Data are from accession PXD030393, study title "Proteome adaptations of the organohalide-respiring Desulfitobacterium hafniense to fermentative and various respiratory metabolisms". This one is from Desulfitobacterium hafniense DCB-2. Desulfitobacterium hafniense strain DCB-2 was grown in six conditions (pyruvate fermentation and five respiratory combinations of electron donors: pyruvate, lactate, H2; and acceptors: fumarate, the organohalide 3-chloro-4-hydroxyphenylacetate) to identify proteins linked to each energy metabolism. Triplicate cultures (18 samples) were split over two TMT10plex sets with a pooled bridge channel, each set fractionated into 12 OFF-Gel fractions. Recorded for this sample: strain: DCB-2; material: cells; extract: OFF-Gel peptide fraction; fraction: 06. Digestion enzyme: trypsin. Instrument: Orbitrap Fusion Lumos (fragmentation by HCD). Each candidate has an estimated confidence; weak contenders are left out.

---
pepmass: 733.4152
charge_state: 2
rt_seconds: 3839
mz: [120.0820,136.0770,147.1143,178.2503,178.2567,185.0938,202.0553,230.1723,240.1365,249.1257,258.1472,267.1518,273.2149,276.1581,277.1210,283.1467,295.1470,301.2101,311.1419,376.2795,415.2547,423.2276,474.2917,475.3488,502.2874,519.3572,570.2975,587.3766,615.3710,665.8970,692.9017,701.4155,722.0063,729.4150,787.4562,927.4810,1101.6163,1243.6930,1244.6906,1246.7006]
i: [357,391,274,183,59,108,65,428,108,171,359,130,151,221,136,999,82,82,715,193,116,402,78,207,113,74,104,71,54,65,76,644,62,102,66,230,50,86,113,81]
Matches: {"[TMT6plex]-ANSLNM[Oxidation]DVK[TMT6plex]": "90%"}
Formula: C56[13C]8H110N14[15N]2O20S; Precursor mass error: +10.0 ppm; Matched intensity: 32%; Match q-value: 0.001; Measured neutral mass: 1464.816 Da; Stretches of unproven order: M6-D7
Ions assigned: 701.4155 -> prec-CH4SO 2+, 230.1723 -> cleaved tag, 927.4810 -> b7-CH4SO, 475.3488 -> y2, 376.2795 -> y1, 273.2149 -> a1, 415.2547 -> b2, 502.2874 -> b3, 729.4150 -> b5, 301.2101 -> b1, 474.2917 -> a3, 587.3766 -> a4, 787.4562 -> y5-CH4SO, 615.3710 -> b4, 1101.6163 -> y8-CH4SO